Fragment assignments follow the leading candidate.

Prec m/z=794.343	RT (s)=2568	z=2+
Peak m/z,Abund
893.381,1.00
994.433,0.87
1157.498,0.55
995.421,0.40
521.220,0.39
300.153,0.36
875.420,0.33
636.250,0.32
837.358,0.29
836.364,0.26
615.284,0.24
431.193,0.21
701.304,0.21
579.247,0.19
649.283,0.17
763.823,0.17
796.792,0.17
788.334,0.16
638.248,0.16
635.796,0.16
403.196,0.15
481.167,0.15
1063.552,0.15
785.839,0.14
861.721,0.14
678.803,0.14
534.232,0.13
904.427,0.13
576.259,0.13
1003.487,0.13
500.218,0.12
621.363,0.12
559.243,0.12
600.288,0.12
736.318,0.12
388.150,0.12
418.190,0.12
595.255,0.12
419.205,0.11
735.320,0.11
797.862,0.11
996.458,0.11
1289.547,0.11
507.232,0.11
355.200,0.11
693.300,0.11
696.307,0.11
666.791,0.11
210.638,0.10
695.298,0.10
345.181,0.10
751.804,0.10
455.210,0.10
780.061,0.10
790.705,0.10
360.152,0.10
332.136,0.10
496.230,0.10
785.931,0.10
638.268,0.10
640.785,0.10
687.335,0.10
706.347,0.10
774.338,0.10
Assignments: 893.381 y7+; 994.433 y8+; 1157.498 y9+; 521.220 y3+; 300.153 b3+; 636.250 y4+; 836.364 y6+; 431.193 b4+; 701.304 y11++; 579.247 y9++; 403.196 a4+; 785.839 parent-NH3++; 735.320 y5+; 695.298 b6+
Proposed sequence: ADIMYTGTVDC(cam)WR (99%)
Modified residues: carbamidomethylation on C11; Elemental formula: C68H102N18O22S2; Theoretical neutral mass: 1586.6857 Da; Cleavages seen: 9 of 12; Cleavage: one end was not made by the enzyme; Residues the ladder does not order: A1-D2, C11-R13

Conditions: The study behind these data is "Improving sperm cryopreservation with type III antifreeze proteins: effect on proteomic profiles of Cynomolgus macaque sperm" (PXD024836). Proteins were proteolysed with trypsin. The mass spectrometer was timsTOF Pro.